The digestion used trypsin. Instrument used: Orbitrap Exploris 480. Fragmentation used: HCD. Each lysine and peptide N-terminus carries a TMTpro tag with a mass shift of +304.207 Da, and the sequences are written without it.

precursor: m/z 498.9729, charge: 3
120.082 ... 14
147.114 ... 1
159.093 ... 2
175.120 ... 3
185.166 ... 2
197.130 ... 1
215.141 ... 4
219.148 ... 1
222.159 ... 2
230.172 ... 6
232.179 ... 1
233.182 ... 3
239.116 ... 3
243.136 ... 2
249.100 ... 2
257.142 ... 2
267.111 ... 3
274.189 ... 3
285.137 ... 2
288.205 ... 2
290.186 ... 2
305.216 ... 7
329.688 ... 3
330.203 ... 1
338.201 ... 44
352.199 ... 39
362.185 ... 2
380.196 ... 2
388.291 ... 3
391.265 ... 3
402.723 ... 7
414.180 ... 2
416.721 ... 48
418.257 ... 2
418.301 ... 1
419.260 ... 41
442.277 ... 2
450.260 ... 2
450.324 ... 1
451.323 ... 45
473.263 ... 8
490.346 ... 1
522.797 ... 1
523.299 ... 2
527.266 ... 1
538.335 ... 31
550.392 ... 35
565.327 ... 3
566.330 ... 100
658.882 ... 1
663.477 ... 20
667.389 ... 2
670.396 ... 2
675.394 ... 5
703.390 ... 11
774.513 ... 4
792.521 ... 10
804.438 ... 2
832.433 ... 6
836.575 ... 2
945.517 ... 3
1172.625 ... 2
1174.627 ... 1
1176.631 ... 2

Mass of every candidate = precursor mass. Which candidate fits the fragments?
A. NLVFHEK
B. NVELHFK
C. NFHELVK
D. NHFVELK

Option C, NFHELVK. Ion matches (b and y): 3 for A, 3 for B, 13 for C and 6 for D.

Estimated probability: 0.99
Fragment matches:
451.32,y1
550.39,y2
663.48,y3
792.52,y4
419.26,b1
566.33,b2
703.39,b3
352.20,b3²⁺
832.43,b4
416.72,b4²⁺
945.52,b5
473.26,b5²⁺
522.80,b6²⁺
774.51,y4-H2O
391.27,a1
538.34,a2
675.39,a3
804.44,a4
215.14,int. EL-CO
239.12,int. HE-CO
243.14,int. EL
249.10,int. HE-H2O
257.14,int. FH-CO
267.11,int. HE
285.14,int. FH
362.19,int. HEL-H2O
380.20,int. HEL
414.18,int. FHE
527.27,int. FHEL
120.08,imm(F)
305.22,tag ion
523.30,b6²⁺ isotope